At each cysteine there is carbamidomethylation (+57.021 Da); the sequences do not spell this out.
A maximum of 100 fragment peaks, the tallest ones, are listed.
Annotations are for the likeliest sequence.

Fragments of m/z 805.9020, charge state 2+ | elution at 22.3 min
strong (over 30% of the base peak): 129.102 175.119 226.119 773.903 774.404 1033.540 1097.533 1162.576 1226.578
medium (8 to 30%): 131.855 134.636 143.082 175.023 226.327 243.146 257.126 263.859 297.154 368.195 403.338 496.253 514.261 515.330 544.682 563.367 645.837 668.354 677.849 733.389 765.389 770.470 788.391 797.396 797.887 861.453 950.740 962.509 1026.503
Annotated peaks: 175.119 is y1 +R | 668.354 is y5 | 797.396 is y6 +E | 1026.503 is y8 +TQ | 1097.533 is y9 +A | 1226.578 is y10 +E | 677.849 is y11++ +K | 143.082 is b2 +AA | 257.126 is b3 +N | 514.261 is b5 +KE | 861.453 is y7-CH4SO | 962.509 is y8-CH4SO | 1033.540 is y9-CH4SO | 368.195 is b4-NH3 | 496.253 is b5-H2O | 773.903 is precursor-CH4SO++ | 774.404 is precursor-CH4SO++ iso1
Proposed peptides: {"AANKEATQEAFM[Oxidation]KR": 0.99}
Theoretical neutral mass: 1609.7882 Da | Precursor mass error: +0.7 ppm | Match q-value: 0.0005 | Neutral mass: 1609.789 Da | Residues the ladder does not order: T7-Q8, A10-K13

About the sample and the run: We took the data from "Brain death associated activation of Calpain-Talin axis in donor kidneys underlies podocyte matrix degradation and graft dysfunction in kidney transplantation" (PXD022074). In terms of species, the sample is from Homo sapiens. Proteolysis was carried out with trypsin. Measured on Q Exactive HF.